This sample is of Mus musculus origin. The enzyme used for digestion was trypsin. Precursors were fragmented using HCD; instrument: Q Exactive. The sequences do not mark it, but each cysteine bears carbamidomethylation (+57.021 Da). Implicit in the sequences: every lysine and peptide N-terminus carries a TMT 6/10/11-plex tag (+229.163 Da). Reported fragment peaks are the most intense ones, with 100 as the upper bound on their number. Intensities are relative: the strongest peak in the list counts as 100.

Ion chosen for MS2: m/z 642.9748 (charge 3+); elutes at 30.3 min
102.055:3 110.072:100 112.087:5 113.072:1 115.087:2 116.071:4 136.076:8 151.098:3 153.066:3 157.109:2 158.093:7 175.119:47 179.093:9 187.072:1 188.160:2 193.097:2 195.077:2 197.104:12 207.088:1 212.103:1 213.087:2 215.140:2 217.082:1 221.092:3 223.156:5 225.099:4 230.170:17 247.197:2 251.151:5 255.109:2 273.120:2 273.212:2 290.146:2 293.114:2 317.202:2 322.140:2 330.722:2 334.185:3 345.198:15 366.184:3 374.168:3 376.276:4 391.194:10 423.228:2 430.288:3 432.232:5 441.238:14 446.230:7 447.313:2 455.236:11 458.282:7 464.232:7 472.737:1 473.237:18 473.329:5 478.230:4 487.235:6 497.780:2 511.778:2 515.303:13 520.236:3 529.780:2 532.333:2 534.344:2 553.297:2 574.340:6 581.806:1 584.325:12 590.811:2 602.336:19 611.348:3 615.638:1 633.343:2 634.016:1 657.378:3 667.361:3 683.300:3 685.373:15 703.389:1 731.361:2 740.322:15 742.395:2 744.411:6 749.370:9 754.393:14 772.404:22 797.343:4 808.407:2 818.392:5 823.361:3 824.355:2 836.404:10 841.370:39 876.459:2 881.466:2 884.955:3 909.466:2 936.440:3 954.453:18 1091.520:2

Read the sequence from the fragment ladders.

A neutral mass of 1925.903 Da follows from the precursor at m/z 642.9748 with charge 3+.

Stepping through the y ions from the C-terminus, beginning from water plus a proton (19.018):
y1 175.119: +156.101 = R
y2 290.146: +115.027 = D
y3 391.194: +101.048 = T
y4 520.236: +129.042 = E
y5 683.300: +163.064 = Y
y6 740.322: +57.022 = G
y7 841.370: +101.048 = T
y8 954.453: +113.083 = L/I
y9 1091.520: +137.067 = H
Final y -> MH+: 835.39 = residues left unassigned

b ladder (N-terminus first), start = proton (1.007):
b1 345.198: +344.191 = D with the terminal +229.16
b2 458.282: +113.084 = L/I
b3 515.303: +57.021 = G
b4 602.336: +87.033 = S
b5 749.370: +147.034 = M(+15.99)
b6 836.404: +87.034 = S

Sequence matched: DLGSM[Oxidation]SHLTGYETDR (theoretical mass 1925.899 Da). The mass differences alone cannot distinguish L from I.

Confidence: 0.99
Assigned peaks:
immonium E: 102.055
immonium H: 110.072
immonium R-NH3: 112.087
immonium Y: 136.076
y1-H2O: 157.109
y1-NH3: 158.093
y1: 175.119
internal GY-CO: 193.097
internal SH-CO: 197.104
internal SH-H2O: 207.088
internal LT: 215.140
internal TD: 217.082
internal GY: 221.092
internal HL-CO: 223.156
internal SH: 225.099
cleaved tag: 230.170
internal HL: 251.151
y2-NH3: 273.120
y2: 290.146
internal YE: 293.114
a1: 317.202
internal TGY: 322.140
b1: 345.198
y3-NH3: 374.168
y3: 391.194
a2: 430.288
b2: 458.282
b7-H2O²⁺: 478.230
b7²⁺: 487.235
b3: 515.303
y4: 520.236
a4: 574.340
b4-H2O: 584.325
b4: 602.336
y5: 683.300
b5-CH4SO: 685.373
b5-H2O: 731.361
y6: 740.322
b5: 749.370
b6-CH4SO: 772.404
a6: 808.407
b6-H2O: 818.392
y7-H2O: 823.361
b6: 836.404
y7: 841.370
b7-CH4SO: 909.466
y8-H2O: 936.440
y8: 954.453
y9: 1091.520